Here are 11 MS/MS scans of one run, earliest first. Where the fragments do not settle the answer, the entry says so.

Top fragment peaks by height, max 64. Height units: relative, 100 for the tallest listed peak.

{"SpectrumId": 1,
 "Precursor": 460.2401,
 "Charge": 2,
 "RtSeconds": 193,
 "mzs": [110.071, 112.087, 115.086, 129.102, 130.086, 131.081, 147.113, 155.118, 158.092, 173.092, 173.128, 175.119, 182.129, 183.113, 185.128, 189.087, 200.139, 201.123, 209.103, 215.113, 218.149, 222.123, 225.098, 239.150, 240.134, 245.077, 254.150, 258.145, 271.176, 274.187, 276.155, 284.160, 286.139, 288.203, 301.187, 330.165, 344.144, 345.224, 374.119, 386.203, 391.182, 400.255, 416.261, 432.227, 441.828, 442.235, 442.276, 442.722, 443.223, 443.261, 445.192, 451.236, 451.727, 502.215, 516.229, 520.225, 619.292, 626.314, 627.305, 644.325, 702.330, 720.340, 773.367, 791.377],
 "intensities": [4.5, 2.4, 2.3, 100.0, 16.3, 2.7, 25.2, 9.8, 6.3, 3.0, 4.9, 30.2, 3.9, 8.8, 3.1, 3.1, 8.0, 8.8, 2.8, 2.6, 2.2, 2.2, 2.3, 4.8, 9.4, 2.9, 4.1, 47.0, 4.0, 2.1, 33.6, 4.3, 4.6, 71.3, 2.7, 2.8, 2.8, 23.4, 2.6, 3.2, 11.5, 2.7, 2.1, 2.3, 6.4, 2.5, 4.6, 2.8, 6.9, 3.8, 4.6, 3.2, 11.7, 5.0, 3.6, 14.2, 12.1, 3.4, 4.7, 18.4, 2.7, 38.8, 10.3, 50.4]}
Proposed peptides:
* KATVEDEK | confident
Formula: C38H66N10O16; Theoretical neutral mass: 918.4658 Da; Species: Bos taurus; Residues whose order the peaks leave open: none
Annotated peaks: 129.102: y1-H2O; 791.377: y7; 258.145: y2-H2O; 720.340: y6; 276.155: y2; 147.113: y1; 644.325: b6; 130.086: y1-NH3; 520.225: y4; 619.292: y5; 451.727: prec-NH3²⁺; 391.182: y3; 773.367: b7; 183.113: b2-NH3; 201.123: int TV; 200.139: b2; 502.215: y4-H2O; 173.128: int TV-CO; 445.192: int TVED; 284.160: b3-NH3; 182.129: b2-H2O; 626.314: b6-H2O; 451.236: prec-H2O²⁺; 173.092: int AT; 245.077: int ED; 330.165: int TVE; 344.144: int VED; 702.330: y6-H2O; 400.255: b4; 301.187: b3; 374.119: int EDE

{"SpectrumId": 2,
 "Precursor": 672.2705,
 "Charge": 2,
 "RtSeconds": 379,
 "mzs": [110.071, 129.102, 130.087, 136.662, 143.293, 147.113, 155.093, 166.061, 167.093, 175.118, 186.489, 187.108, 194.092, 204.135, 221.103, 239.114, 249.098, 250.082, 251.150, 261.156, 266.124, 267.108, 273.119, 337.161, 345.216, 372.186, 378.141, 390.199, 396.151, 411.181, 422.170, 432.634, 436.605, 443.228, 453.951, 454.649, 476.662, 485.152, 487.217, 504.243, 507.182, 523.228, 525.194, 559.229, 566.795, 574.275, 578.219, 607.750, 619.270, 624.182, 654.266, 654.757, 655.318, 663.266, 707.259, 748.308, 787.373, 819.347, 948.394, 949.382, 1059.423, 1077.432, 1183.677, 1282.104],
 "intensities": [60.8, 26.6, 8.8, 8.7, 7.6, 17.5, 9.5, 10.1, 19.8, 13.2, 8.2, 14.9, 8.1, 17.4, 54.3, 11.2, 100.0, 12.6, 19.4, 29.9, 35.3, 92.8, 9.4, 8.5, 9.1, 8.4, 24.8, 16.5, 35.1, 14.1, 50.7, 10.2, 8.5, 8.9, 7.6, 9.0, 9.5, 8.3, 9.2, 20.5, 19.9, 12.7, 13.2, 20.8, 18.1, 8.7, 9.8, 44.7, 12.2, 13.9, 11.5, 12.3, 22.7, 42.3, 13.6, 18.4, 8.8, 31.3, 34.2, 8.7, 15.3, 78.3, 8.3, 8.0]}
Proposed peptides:
* EHEEAEN[+0.9840]NEGGK | fairly confident
* EHEEAENN[+0.9840]EGGK | doubtful
The site of the modification is ambiguous.
Formula: C52H78N16O26; Theoretical neutral mass: 1342.5273 Da; Species: Bos taurus; Residues whose order the peaks leave open: none
Annotated peaks (first sequence): 249.098: b2-H2O; 267.108: b2; 1077.432: y10; 110.071: immonium H; 607.750: y11²⁺; 663.266: prec-H2O²⁺; 396.151: b3; 948.394: y9; 819.347: y8; 261.156: y3; 129.102: y1-H2O; 378.141: b3-H2O; 504.243: y5; 507.182: b4-H2O; 748.308: y7; 147.113: y1; 204.135: y2; 390.199: y4; 1059.423: y10-H2O; 187.108: y2-NH3; 707.259: b6-H2O; 525.194: b4; 619.270: y6; 239.114: a2; 578.219: b5-H2O; 487.217: y5-NH3; 130.087: y1-NH3; 372.186: y4-H2O

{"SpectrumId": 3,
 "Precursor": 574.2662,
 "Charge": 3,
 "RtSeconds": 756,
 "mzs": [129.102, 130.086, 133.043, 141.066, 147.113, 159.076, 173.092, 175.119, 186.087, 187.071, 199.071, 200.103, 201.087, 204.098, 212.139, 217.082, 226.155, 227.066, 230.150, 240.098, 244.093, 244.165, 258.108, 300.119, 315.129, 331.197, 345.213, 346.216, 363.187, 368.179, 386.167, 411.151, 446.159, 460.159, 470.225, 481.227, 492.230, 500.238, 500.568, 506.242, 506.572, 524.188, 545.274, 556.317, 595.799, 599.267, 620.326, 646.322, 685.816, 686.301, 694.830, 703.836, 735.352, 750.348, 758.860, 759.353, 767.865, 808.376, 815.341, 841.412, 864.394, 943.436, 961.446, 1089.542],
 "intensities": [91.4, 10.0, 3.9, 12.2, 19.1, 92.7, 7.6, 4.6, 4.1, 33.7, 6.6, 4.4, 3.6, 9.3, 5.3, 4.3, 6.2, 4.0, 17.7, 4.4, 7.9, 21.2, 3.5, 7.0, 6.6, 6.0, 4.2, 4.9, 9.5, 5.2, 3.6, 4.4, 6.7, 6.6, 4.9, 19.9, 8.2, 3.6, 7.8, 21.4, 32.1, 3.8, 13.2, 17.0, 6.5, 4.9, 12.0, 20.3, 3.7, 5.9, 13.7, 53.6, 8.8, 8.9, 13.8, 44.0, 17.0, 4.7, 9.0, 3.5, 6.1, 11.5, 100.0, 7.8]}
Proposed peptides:
* DAQDTTKPEDKESEK | leaning
Annotated peaks: 961.446: y8; 159.076: a2; 129.102: y1-H2O; 703.836: y12²⁺; 759.353: y13-NH3²⁺; 187.071: b2; 646.322: y11²⁺; 481.227: y8²⁺; 147.113: y1; 230.150: int TK; 767.865: y13²⁺; 758.860: y13-H2O²⁺; 694.830: y12-H2O²⁺; 545.274: y9²⁺; 620.326: y5; 943.436: y8-H2O; 130.086: y1-NH3; 363.187: y3; 735.352: y6; 492.230: y4; 244.093: int QD; 1089.542: y9; 173.092: y3-H2O²⁺; 199.071: int DT-H2O; 315.129: b3; 595.799: y10²⁺; 226.155: int KP; 864.394: y7; 331.197: int TTK; 686.301: int PEDKES; 212.139: int TK-H2O; 368.179: y6²⁺; 470.225: int KPED; 599.267: int PEDKE; 200.103: int AQ; 217.082: int DT

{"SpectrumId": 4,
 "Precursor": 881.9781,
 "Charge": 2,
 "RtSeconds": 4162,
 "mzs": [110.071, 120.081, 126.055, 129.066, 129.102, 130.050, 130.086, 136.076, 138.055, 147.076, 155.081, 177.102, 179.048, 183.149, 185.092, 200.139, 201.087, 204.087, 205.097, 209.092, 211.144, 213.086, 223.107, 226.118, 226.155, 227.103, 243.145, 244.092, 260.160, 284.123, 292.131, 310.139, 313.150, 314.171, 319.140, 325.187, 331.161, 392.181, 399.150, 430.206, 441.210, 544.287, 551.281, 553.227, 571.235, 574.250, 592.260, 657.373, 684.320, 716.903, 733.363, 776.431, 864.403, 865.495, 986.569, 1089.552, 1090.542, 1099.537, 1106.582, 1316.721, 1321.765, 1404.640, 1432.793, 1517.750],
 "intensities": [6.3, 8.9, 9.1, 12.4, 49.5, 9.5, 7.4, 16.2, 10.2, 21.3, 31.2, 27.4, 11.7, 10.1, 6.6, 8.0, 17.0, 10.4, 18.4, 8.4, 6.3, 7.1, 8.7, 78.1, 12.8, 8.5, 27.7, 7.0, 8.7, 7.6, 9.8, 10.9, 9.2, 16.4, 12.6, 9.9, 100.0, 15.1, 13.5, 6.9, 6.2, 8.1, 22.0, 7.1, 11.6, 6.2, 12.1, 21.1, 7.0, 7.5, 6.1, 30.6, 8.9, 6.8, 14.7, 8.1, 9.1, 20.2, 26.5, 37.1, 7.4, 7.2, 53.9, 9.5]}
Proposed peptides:
* GFNKPIPKPPDLQPGAS | fairly confident
Formula: C81H127N21O23; Theoretical neutral mass: 1761.9414 Da; Species: Bos taurus; Residues whose order the peaks leave open: G1-F2, P7-Q13, P14-S17
Annotated peaks: 331.161: y4; 226.118: int PGA; 1432.793: b13; 1316.721: y13; 177.102: a2; 1106.582: y11; 551.281: int PPDLQ; 657.373: b6; 205.097: b2; 319.140: b3; 310.139: int PPD; 313.150: y4-H2O; 864.403: y9-NH3; 120.081: immonium F; 544.287: b5; 1089.552: y11-NH3; 716.903: b13²⁺; 430.206: b4-NH3; 865.495: b8-NH3; 441.210: y5-H2O

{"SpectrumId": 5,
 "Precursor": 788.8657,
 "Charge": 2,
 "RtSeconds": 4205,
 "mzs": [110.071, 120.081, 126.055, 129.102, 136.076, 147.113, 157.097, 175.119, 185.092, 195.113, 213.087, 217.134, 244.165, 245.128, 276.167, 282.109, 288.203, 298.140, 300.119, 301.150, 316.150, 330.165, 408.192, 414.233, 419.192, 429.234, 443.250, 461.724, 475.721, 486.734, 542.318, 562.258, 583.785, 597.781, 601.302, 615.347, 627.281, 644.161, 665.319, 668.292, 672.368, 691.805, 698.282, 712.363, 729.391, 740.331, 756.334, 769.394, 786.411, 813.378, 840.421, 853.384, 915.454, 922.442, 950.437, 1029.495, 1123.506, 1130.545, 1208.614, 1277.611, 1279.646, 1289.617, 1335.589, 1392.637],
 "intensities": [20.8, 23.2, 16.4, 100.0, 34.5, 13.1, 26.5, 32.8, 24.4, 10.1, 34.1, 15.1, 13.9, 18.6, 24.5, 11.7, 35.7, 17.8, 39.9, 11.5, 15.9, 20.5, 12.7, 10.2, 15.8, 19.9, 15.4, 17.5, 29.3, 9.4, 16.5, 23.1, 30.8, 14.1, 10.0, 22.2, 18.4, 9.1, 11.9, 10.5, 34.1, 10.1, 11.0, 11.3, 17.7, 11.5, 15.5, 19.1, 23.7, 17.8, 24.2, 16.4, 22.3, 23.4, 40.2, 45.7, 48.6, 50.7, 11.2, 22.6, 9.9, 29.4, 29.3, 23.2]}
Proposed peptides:
* SPDFTNE[+57.0215]NPLETR | leaning
* SPDFTNENPLE[+57.0215]TR | doubtful
The site of the modification is ambiguous.
Annotated peaks (first sequence): 1130.545: y9; 1029.495: y8; 300.119: b3; 175.119: y1; 157.097: a2; 276.167: y2; 185.092: b2; 1392.637: y11; 120.081: immonium F; 1277.611: y10; 915.454: y7; 615.347: y5; 729.391: y6; 282.109: b3-H2O; 712.363: y6-NH3

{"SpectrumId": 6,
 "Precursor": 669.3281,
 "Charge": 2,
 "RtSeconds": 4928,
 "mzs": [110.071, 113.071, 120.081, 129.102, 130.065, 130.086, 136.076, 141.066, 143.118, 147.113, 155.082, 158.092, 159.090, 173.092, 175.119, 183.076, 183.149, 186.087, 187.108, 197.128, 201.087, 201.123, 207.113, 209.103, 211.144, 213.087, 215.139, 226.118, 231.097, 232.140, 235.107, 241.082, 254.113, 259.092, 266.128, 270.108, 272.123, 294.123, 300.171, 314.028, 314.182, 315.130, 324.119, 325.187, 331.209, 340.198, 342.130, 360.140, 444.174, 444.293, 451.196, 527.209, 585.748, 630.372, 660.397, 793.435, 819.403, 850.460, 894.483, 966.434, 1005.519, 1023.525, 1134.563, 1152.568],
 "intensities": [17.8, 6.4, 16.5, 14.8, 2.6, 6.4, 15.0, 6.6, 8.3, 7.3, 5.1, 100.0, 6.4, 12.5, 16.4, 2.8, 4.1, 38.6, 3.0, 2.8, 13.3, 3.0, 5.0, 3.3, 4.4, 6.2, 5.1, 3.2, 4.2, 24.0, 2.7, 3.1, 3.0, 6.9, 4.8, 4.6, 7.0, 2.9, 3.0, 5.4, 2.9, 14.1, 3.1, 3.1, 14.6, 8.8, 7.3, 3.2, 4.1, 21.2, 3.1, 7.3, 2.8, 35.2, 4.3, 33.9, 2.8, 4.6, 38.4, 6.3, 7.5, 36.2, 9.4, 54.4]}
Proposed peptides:
* [+57.0215]-GAEETYWLVGR | leaning
Annotated peaks: 158.092: a2; 1152.568: y9; 186.087: b2; 894.483: y7; 1023.525: y8; 630.372: y5; 793.435: y6; 232.140: y2; 444.293: y4; 175.119: y1; 136.076: immonium Y; 331.209: y3; 315.130: b3; 201.087: int AE; 173.092: int AE-CO; 1134.563: y9-H2O; 1005.519: y8-H2O; 527.209: b5-H2O; 342.130: int EET-H2O; 259.092: int EE; 159.090: immonium W; 213.087: int ET-H2O; 231.097: int ET; 444.174: b4; 360.140: int EET; 451.196: int TYW; 241.082: int EE-H2O; 300.171: int WL; 314.182: y3-NH3; 183.076: int AE-H2O

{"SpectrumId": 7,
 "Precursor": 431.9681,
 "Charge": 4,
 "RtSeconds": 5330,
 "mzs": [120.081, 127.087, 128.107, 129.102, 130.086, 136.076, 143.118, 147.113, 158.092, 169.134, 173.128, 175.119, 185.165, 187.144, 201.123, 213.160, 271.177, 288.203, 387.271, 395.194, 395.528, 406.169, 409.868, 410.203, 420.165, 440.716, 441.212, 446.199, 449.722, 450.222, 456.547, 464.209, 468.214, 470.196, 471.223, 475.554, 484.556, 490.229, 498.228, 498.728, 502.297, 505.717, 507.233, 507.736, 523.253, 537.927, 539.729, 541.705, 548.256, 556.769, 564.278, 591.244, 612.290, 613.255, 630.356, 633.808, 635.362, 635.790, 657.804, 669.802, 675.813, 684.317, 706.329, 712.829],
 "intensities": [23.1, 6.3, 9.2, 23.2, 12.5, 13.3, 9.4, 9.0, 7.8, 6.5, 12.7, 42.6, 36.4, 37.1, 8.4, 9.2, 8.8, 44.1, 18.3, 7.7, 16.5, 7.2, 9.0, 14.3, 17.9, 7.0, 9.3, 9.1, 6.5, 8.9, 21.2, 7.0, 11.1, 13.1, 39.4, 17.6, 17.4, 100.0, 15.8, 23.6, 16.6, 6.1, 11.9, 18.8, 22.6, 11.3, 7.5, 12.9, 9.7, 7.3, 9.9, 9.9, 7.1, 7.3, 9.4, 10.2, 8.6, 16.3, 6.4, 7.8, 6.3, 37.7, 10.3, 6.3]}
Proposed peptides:
* LVTPGYVPTEQDVLR with a calcium ion in place of two protons (+37.947 Da); the site is not settled | fairly confident
Species: Bos taurus
Annotated peaks: 288.203: y2; 175.119: y1; 185.165: a2; 387.271: y3; 502.297: y4; 498.228: y8²⁺; 136.076: immonium Y; 706.329: y12²⁺; 630.356: y5; 213.160: b2; 271.177: y2-NH3; 158.092: y1-NH3; 657.804: y11²⁺

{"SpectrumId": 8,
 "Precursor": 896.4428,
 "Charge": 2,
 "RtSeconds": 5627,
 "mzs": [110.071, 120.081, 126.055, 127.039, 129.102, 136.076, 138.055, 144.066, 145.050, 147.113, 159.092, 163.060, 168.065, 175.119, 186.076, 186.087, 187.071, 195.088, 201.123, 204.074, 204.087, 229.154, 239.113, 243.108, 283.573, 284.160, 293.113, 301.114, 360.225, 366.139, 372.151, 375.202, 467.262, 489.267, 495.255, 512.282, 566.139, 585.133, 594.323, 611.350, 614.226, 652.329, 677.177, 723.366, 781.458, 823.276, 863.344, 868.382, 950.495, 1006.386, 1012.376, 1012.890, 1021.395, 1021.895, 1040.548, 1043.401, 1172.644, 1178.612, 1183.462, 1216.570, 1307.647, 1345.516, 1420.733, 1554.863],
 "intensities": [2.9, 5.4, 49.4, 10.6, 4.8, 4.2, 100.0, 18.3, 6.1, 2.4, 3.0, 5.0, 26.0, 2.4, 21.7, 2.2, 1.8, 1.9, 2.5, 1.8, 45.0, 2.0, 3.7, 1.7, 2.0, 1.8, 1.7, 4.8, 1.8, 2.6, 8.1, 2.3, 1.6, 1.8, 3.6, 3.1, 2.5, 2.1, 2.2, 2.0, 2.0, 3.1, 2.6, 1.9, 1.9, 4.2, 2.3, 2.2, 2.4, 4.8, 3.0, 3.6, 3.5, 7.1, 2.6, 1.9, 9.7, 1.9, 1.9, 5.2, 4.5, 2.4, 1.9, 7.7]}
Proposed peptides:
* DANAIEEVNLAYENVK | fairly confident
Formula: C77H122N20O29; Theoretical neutral mass: 1790.8687 Da; Species: Bos taurus; Residues whose order the peaks leave open: D1-A2, E7-V8, N9-L10, N14-V15
Annotated peaks: 372.151: b4; 301.114: b3; 129.102: y1-H2O; 1307.647: y11; 136.076: immonium Y; 652.329: y5; 950.495: y8; 147.113: y1; 229.154: y2-NH3; 723.366: y6; 1420.733: y12; 1178.612: y10; 360.225: y3; 489.267: y4; 187.071: b2

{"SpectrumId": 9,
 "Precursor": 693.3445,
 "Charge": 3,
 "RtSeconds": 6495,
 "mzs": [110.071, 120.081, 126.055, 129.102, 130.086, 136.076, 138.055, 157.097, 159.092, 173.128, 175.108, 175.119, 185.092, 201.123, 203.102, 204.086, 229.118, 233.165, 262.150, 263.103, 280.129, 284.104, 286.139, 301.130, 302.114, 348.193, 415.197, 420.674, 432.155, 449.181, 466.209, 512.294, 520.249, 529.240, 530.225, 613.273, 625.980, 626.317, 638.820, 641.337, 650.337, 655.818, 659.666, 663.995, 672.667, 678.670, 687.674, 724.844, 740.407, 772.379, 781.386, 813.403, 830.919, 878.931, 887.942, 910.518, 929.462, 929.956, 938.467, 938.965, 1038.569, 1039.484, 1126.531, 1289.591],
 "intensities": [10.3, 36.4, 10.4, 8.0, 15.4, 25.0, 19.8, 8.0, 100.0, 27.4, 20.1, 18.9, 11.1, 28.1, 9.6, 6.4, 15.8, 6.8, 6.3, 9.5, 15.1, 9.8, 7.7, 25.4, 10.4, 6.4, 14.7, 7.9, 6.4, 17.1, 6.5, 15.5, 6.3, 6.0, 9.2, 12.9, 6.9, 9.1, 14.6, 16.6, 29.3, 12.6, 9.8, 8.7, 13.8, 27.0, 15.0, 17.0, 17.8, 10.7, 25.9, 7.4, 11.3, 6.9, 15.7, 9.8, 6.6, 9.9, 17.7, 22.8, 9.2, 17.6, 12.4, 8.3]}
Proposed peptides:
* TTTNVLGDSLGAGIVEHLSR plus a calcium ion in place of two protons (+37.947 Da), site not determined | fairly confident
Species: Bos taurus
Annotated peaks: 781.386: y15²⁺; 938.965: y18²⁺ 13C; 175.108: a2; 175.119: y1; 740.407: y6; 938.467: y18²⁺; 724.844: y14²⁺; 641.337: y5; 887.942: y17²⁺; 512.294: y4; 687.674: prec-NH3³⁺; 830.919: y16²⁺; 185.092: b2-H2O; 772.379: y15-H2O²⁺; 110.071: immonium H; 929.956: y18-NH3²⁺; 659.666: y19³⁺; 910.518: y8; 203.102: b2; 1038.569: y10; 626.317: y18³⁺ 13C; 286.139: b3-H2O; 625.980: y18³⁺; 878.931: y17-H2O²⁺; 929.462: y18-H2O²⁺; 262.150: y2

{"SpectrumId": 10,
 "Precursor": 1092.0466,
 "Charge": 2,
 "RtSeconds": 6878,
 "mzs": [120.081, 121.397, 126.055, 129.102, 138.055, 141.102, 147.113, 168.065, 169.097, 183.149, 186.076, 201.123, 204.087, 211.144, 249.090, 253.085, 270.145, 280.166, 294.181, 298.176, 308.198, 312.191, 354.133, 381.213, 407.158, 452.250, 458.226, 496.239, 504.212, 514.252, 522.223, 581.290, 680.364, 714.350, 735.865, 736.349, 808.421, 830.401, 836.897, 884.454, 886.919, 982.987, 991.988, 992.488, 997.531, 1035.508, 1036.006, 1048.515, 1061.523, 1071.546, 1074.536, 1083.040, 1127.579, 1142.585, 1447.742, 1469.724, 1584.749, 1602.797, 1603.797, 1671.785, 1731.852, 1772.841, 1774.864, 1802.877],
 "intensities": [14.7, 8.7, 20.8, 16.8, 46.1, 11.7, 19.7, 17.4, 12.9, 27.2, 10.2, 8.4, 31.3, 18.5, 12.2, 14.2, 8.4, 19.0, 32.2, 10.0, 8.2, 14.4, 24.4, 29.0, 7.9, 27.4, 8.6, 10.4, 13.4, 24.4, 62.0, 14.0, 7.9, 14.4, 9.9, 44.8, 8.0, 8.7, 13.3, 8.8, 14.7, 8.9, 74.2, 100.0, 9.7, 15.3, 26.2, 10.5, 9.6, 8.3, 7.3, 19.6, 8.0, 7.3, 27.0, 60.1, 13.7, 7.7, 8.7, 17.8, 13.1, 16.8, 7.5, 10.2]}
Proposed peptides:
* LSPITSDPTEAAAVGAVEASFK with a sodium ion in place of a proton (+21.982 Da); the site is not settled | fairly confident
Annotated peaks: 992.488: y20²⁺ 13C; 991.988: y20²⁺; 736.349: b7; 294.181: y2; 381.213: y3; 452.250: y4; 1447.742: y15; 1036.006: y21²⁺ 13C; 147.113: y1; 1083.040: prec-H2O²⁺; 280.166: b3-H2O; 1671.785: y17; 129.102: y1-H2O; 1772.841: y18; 1035.508: y21²⁺; 120.081: immonium F; 886.919: y18²⁺; 312.191: int PIT; 581.290: y5; 1584.749: y16; 1731.852: b18; 1802.877: b19; 298.176: b3; 982.987: y20-H2O²⁺; 1603.797: b17 13C; 201.123: b2; 808.421: y8; 680.364: y6; 1602.797: b17

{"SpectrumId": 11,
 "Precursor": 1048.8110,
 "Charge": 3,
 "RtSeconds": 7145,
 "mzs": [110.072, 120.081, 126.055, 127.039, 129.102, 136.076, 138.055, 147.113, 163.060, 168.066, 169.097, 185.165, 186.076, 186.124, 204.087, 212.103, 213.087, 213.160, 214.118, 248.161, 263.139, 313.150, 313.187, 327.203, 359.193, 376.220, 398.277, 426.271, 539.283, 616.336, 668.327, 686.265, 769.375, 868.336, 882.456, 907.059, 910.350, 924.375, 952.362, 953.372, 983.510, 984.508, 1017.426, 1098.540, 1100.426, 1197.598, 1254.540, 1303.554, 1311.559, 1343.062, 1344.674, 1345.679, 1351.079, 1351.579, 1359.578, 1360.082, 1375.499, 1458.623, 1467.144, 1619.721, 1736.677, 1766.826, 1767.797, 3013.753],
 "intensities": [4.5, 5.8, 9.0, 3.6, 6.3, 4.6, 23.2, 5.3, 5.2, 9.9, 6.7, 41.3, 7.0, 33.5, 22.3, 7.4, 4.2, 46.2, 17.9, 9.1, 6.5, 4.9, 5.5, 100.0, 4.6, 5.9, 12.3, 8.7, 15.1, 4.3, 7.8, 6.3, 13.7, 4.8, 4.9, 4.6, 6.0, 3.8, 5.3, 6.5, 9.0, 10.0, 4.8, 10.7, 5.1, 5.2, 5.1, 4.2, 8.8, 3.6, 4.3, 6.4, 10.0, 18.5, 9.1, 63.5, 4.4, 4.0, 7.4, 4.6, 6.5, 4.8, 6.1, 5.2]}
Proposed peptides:
* IVNVPNTEEDEHFC[+57.0215]DFVDTLTEYQTK via the M+1 peak | fairly confident
* IVNVPN[+0.9840]TEEDEHFC[+57.0215]DFVDTLTEYQTK | doubtful
Either deamidation, or the instrument picked a heavier isotope.
Formula: C137H203N33O50S; Theoretical neutral mass: 3142.4077 Da; Species: Bos taurus; Residues whose order the peaks leave open: I1-V2, P5-F13, C14-D15
Annotated peaks (first sequence): 327.203: b3; 1360.082: y22²⁺ 13C; 213.160: b2; 185.165: a2; 186.124: int VN-CO; 1351.579: y22-NH3²⁺ 13C; 214.118: int VN; 539.283: y4; 769.375: y6; 398.277: a4; 1098.540: y9; 984.508: y8 13C; 1351.079: y22-NH3²⁺; 248.161: y2; 1359.578: y22²⁺; 983.510: y8; 426.271: b4; 668.327: y5; 212.103: int PN; 1345.679: y11 13C; 129.102: y1-H2O; 686.265: int PNTEED; 376.220: y3; 120.081: immonium F; 313.187: int VNV; 147.113: y1; 1197.598: y10; 882.456: y7; 313.150: int PNT; 136.076: immonium Y; 359.193: y3-NH3; 1619.721: y13; 110.072: immonium H; 1344.674: y11

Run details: Species: Bos taurus. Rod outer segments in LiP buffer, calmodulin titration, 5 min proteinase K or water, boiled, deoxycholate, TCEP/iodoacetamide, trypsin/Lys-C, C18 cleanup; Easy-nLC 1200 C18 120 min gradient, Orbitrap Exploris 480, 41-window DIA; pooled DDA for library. Sample conditions: material: rod outer segment membranes. Enzymatic digestion was performed using trypsin. Instrument used: Orbitrap Exploris 480. Fragmentation used: HCD.